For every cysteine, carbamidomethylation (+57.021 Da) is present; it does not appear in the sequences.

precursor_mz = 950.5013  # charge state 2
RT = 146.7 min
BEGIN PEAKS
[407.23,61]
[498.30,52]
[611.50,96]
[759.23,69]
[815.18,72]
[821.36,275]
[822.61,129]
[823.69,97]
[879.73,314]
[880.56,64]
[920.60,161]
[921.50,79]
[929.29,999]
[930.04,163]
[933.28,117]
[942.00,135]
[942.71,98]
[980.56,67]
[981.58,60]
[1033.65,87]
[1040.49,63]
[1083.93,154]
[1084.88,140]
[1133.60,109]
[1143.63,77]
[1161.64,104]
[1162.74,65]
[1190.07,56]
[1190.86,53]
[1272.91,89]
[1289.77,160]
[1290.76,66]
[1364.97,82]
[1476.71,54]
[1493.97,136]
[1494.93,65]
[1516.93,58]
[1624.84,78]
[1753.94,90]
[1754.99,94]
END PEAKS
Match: (+43.01)-VIQNIQQIVREEMEK (confidence 0.90)
PTMs: carbamylation on the N-terminus
Molecular formula: C80H138N24O27S
Monoisotopic mass: 1898.9884 Da
Intensity explained: 48%
Bonds covered: 12 of 14
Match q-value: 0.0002
Protein's organism: Bacillus subtilis
Observed mass: 1898.988 Da
Peak assignments: y14++ (879.73), y6 (821.36), y7 (920.60), y10 (1289.77), b12 (1493.97), y9 (1161.64), b5 (611.50), b14 M+1 (1754.99), b14 (1753.94), y8 (1033.65), b11 (1364.97), y7 M+1 (921.50), b13 (1624.84), y9-H2O (1143.63), y12++ (759.23), b8 (980.56), y10 M+1 (1290.76), b12 M+1 (1494.93), y9 M+1 (1162.74), y3 (407.23), y12 (1516.93), b12-NH3 (1476.71), b4 (498.30)

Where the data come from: Biological source: Bacillus subtilis subsp. subtilis str. 168. Recorded for this sample: strain: 168 trp+; material: cells; extract: Lys-C digest; method: LTQ Orbitrap Elite, CID. Fragmentation by CID. Fragment m/z values are accurate only to about 0.5.